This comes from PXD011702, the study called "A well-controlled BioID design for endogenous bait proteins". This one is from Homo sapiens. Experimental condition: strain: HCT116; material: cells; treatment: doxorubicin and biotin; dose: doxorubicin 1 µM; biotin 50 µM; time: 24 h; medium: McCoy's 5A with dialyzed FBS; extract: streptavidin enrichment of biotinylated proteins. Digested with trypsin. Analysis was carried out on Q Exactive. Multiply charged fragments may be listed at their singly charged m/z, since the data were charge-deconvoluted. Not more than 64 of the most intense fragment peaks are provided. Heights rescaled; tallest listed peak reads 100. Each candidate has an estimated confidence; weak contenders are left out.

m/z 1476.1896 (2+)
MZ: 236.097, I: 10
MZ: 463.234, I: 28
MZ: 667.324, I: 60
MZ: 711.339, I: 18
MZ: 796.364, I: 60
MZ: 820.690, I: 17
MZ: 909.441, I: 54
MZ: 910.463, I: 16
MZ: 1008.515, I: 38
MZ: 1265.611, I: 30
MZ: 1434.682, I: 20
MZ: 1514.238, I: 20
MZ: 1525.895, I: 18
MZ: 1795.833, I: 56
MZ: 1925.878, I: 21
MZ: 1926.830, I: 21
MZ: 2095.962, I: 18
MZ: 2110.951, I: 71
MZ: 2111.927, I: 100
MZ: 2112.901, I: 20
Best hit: LDLNGNTLGEEGCEQLQEVLEGFNMAK
Posterior probability: 90%
Mods: none; Mass error: -1.4 ppm; Explained intensity: 66%; Bond coverage: 8 of 26; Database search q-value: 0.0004; Protein match: Ran GTPase-activating protein 1 (RANGAP1, P46060); Protein's organism: Homo sapiens; Observed mass: 2950.365 Da; Residues the ladder does not order: L1-L8, G9-E11, G12-L16, Q17-E18, G22-F23, N24-K27
Annotated peaks:
y4: 463.234
y6: 667.324
b7-NH3: 711.339
y7: 796.364
y8: 909.441
y9: 1008.515
y11: 1265.611
y16: 1795.833
b18-H2O: 1925.878
b18-NH3: 1926.830
y19: 2110.951